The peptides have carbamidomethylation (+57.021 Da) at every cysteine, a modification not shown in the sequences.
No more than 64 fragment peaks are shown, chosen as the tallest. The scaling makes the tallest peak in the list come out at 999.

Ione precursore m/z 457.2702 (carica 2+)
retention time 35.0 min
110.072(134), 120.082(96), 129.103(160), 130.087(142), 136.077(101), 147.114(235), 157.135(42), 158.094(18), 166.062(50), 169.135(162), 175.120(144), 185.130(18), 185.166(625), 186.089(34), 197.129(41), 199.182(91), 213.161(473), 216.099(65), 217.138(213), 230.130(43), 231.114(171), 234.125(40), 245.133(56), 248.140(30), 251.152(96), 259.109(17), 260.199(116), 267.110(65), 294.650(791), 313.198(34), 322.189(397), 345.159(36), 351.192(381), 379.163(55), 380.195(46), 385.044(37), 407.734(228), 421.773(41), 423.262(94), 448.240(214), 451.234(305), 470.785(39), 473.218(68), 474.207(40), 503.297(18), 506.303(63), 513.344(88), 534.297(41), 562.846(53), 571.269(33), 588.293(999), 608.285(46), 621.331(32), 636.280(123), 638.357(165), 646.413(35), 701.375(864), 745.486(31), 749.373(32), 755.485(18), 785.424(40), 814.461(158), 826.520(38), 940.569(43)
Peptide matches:
1) VLIHEFR, probability 0.99
PTMs: none; Molecular formula: C43H68N12O10; Monoisotopic mass: 912.5181 Da; Mass error: +8.4 ppm; Backbone bonds with an ion: 6 of 6; Protein: Protocadherin beta-16 (PCDHB16, Q9NRJ7); Residues: 180-186; Precursor neutral mass: 912.526 Da; Order taken from the database: none
Fragment ions:
- 110.072: immonium H
- 120.082: immonium F
- 158.094: y1-NH3
- 175.120: y1
- 185.166: a2
- 213.161: b2
- 251.152: internal IH
- 267.110: internal HE
- 294.650: y4++
- 322.189: y2
- 351.192: y5++
- 380.195: internal IHE
- 407.734: y6++
- 451.234: y3
- 571.269: y4-NH3
- 588.293: y4
- 701.375: y5
- 814.461: y6

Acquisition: Source organism: Homo sapiens. Peptides were generated by digestion with trypsin. The method of fragmentation was HCD.